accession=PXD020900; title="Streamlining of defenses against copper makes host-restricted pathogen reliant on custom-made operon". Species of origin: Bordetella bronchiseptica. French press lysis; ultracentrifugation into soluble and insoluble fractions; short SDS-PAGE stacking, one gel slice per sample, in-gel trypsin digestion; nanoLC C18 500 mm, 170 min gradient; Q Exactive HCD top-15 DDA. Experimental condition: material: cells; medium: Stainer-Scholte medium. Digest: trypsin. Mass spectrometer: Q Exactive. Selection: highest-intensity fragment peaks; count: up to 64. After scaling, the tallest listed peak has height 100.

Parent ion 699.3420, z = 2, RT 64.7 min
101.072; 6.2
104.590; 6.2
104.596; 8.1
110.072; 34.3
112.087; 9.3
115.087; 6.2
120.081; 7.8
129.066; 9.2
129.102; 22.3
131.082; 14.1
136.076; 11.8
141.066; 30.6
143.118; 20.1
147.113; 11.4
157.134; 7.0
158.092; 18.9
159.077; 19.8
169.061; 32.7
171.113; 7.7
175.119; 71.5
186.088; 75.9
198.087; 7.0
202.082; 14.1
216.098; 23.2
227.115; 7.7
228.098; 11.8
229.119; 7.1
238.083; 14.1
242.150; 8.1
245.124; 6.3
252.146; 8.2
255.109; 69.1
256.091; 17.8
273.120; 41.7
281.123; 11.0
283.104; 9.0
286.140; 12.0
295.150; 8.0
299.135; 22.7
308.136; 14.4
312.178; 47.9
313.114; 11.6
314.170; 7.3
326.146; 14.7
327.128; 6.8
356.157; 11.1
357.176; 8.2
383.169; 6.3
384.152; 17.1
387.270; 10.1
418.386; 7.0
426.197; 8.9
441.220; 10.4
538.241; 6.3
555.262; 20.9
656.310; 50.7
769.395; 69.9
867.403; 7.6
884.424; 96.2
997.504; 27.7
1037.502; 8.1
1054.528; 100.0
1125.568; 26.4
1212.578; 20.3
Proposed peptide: ANSAGLDLTNEHR
Confidence: confident, 99%
Modified residues: none | Precursor error: -0.0 ppm | Bond coverage: 11 of 12 | Protein match: Bifunctional protein PutA (L490_1821, A0ABR4RCS8) | Residues: 610-622 | Neutral mass: 1396.669 Da | Stretches of unproven order: A1-N2
Assigned peaks:
101.072; 6.2 (internal-AG-CO)
104.590; 6.2 (none)
104.596; 8.1 (none)
110.072; 34.3 (immonium H)
112.087; 9.3 (immonium R-NH3)
115.087; 6.2 (none)
120.081; 7.8 (none)
129.066; 9.2 (internal-AG)
129.102; 22.3 (none)
131.082; 14.1 (internal-SA-CO)
136.076; 11.8 (none)
141.066; 30.6 (internal-SA-H2O)
143.118; 20.1 (internal-GL-CO)
147.113; 11.4 (none)
157.134; 7.0 (none)
158.092; 18.9 (a2)
159.077; 19.8 (internal-SA)
169.061; 32.7 (b2-NH3)
171.113; 7.7 (internal-GL)
175.119; 71.5 (y1)
186.088; 75.9 (b2)
198.087; 7.0 (internal-TN-H2O)
202.082; 14.1 (internal-NS)
216.098; 23.2 (internal-TN)
227.115; 7.7 (none)
228.098; 11.8 (none)
229.119; 7.1 (internal-LD)
238.083; 14.1 (none)
242.150; 8.1 (internal-AGL)
245.124; 6.3 (a3)
252.146; 8.2 (none)
255.109; 69.1 (b3-H2O)
256.091; 17.8 (b3-NH3)
273.120; 41.7 (b3)
281.123; 11.0 (none)
283.104; 9.0 (none)
286.140; 12.0 (internal-GLD)
295.150; 8.0 (y2-NH3)
299.135; 22.7 (none)
308.136; 14.4 (none)
312.178; 47.9 (y2)
313.114; 11.6 (none)
314.170; 7.3 (none)
326.146; 14.7 (b4-H2O)
327.128; 6.8 (b4-NH3)
356.157; 11.1 (none)
357.176; 8.2 (internal-AGLD)
383.169; 6.3 (b5-H2O)
384.152; 17.1 (b5-NH3)
387.270; 10.1 (none)
418.386; 7.0 (none)
426.197; 8.9 (none)
441.220; 10.4 (y3)
538.241; 6.3 (y4-NH3)
555.262; 20.9 (y4)
656.310; 50.7 (y5)
769.395; 69.9 (y6)
867.403; 7.6 (y7-NH3)
884.424; 96.2 (y7)
997.504; 27.7 (y8)
1037.502; 8.1 (y9-NH3)
1054.528; 100.0 (y9)
1125.568; 26.4 (y10)
1212.578; 20.3 (none)